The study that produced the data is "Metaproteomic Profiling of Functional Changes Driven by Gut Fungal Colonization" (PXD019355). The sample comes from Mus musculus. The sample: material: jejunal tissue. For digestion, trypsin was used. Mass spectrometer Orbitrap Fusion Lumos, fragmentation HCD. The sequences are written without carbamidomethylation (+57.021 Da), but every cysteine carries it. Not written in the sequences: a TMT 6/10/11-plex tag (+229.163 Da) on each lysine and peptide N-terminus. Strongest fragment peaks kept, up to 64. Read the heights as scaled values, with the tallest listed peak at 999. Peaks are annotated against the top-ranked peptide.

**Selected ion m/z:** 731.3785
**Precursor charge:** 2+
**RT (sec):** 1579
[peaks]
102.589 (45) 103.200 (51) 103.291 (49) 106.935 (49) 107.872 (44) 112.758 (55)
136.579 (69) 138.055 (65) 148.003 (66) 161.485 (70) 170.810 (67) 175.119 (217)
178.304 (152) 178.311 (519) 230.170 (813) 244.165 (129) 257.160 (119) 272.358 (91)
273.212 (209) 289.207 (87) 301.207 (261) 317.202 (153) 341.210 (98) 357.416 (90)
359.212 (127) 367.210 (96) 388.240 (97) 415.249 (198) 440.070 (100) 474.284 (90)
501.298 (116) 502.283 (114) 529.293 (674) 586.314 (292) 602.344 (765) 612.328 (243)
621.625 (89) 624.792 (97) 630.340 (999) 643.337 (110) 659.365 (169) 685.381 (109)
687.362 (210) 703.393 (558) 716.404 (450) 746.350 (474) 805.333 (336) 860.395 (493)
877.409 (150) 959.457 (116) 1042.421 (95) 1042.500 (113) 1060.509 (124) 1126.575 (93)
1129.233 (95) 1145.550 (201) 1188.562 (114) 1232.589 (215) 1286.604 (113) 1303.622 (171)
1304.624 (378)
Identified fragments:
175.119 y1+
716.404 y6+
1145.550 y10+
317.202 b1+
388.240 b2+
502.283 b3+
746.350 b5+
860.395 b6+
959.457 b7+
1060.509 b8+
1188.562 b9+
257.160 y2-NH3+
1042.500 b8-H2O+
289.207 a1+
474.284 a3+
230.170 whole tag
Putative peptide: SANEDNVTQVR, high, 99%
Modified residues: only the fixed ones | Elemental formula: C56[13C]4H101N18[15N]O23 | Share of listed intensity explained: 30% | Bond coverage: 9 of 10 | Source protein: Catalase (Cat, P24270) | Taxon: Mus musculus